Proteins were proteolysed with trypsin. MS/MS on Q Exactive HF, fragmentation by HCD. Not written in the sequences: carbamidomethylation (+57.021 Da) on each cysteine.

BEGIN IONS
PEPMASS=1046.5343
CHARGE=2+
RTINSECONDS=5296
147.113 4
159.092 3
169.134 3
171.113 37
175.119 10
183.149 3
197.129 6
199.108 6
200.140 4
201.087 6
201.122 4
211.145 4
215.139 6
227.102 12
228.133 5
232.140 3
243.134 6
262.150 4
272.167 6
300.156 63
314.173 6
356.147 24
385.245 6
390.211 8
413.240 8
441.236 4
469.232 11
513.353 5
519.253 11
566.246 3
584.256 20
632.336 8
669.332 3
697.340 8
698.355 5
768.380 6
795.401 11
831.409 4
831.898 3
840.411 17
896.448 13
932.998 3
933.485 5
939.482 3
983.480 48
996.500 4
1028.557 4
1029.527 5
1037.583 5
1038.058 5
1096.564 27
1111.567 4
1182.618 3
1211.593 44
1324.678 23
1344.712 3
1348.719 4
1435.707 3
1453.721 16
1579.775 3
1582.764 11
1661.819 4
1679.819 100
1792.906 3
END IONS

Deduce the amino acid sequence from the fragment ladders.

In neutral form, the 2+ precursor at m/z 1046.5343 has a mass of 2091.054 Da.

y ions in order from the C-terminus, measured from water plus a proton (19.018):
y1 175.119: +156.101 = R
y2 262.150: +87.031 = S
y3 390.211: +128.061 = Q
y4 519.253: +129.042 = E
y5 632.336: +113.083 = L/I
y6 795.401: +163.065 = Y
y7 896.448: +101.047 = T
y8 983.480: +87.032 = S
y9 1096.564: +113.084 = L/I
y10 1211.593: +115.029 = D
y11 1324.678: +113.085 = L/I
y12 1453.721: +129.043 = E
y13 1582.764: +129.043 = E
y14 1679.819: +97.055 = P
y15 1792.906: +113.087 = L/I
How far from the last y ion to MH+? 299.16 = a gap that may be L/I + W (this step gives no order)

b series, read from the N-terminus, starting from a proton (1.007):
b2 171.113: +170.106 = a gap that may be A + V, or G + L/I (this step gives no order)
b3 300.156: +129.043 = E
b4 413.240: +113.084 = L/I
b(n) 768.380: +355.140 = a gap that this step does not resolve

From these steps alone: (170.106 Da)ELPEELDLSTYLEQSR. I and L are not distinguished.

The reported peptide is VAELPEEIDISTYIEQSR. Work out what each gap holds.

- VA: calculated 170.106, observed 170.106
Peptide mass: 2091.037 Da (calculated).

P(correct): 99%
Fragment annotation: 175.119 [y1], 262.150 [y2], 390.211 [y3], 519.253 [y4], 632.336 [y5], 795.401 [y6], 896.448 [y7], 983.480 [y8], 1096.564 [y9], 1211.593 [y10], 1324.678 [y11], 1453.721 [y12], 1582.764 [y13], 1679.819 [y14], 840.411 [y14²⁺], 1792.906 [y15], 171.113 [b2], 300.156 [b3], 413.240 [b4], 768.380 [b7], 1435.707 [y12-H2O], 1661.819 [y14-H2O], 831.409 [y14-H2O²⁺], 831.898 [y14-NH3²⁺], 385.245 [a4], 183.149 [internal LP-CO], 199.108 [internal PE-CO], 201.087 [internal AE], 201.122 [internal IS], 211.145 [internal LP], 215.139 [internal EL-CO], 227.102 [internal PE], 243.134 [internal EL], 314.173 [internal AEL], 356.147 [internal PEE], 469.232 [internal ELPE], 584.256 [internal PEEID], 697.340 [internal PEEIDI]